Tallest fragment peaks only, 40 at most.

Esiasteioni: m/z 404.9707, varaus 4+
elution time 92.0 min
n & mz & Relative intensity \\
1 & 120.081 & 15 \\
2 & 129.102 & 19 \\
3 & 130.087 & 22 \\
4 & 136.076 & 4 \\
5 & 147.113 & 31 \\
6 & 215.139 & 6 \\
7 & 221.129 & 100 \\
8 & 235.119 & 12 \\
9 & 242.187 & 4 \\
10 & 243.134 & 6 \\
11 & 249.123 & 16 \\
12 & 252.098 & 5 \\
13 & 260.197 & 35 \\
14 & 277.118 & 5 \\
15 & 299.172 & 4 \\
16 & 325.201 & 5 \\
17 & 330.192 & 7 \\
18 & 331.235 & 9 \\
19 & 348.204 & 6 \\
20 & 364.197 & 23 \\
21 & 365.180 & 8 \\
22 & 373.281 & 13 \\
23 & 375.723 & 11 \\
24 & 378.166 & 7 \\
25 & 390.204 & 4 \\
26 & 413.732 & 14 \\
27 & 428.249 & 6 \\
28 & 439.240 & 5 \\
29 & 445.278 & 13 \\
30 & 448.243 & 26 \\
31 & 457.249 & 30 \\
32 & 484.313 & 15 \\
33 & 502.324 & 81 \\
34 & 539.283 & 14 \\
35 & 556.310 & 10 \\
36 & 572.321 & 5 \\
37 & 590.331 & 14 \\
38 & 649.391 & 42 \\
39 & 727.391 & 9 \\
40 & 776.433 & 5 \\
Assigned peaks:
* 147.113 = y1
* 260.197 = y2
* 331.235 = y3
* 445.278 = y4
* 235.119 = b2
* 348.204 = b3
* 590.331 = b5
* 727.391 = b6
* 364.197 = b6^2+
* 243.134 = b6^3+
* 413.732 = b7^2+
* 457.249 = b8^2+
* 129.102 = y1-18
* 130.087 = y1-17
* 242.187 = y2-18
* 428.249 = y4-17
* 556.310 = y5-17
* 330.192 = b3-18
* 572.321 = b5-18
* 448.243 = b8-18^2+
* 299.172 = internal NAL
Possible sequences: {"HPLLEHVSMQNALK": 0.99}
PTMs: none | Chemical formula: C71H117N21O20S | Precursor mass error: +2.0 ppm | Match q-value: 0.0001 | Organism: Helicobacter pylori | Neutral mass: 1615.854 Da

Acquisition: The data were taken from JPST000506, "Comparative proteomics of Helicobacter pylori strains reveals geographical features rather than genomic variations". Conditions of this sample: organism: Helicobacter pylori. The protease used was trypsin.